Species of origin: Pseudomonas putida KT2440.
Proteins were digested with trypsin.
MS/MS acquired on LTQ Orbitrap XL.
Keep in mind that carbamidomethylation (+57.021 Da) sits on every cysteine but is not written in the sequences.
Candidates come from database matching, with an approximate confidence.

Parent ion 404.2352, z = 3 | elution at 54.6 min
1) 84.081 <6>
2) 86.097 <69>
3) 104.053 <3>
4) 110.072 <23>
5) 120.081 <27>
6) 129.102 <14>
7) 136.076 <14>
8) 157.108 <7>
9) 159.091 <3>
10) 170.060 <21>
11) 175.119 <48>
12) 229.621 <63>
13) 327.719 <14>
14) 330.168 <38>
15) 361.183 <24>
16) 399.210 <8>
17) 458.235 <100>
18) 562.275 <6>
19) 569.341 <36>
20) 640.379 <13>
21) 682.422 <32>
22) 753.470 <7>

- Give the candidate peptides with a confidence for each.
  IIRGELAPGER
ID confidence: firm

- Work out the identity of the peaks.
  imm(L/I) at 86.097, y1-H2O at 157.108, y1 at 175.119, y4 2+ at 229.621, y3 at 361.183, y4 at 458.235, b5 at 569.341, b6 at 682.422

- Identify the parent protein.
  Transcriptional regulator, GntR family (PP_4277, Q88F22), residues 21 to 31.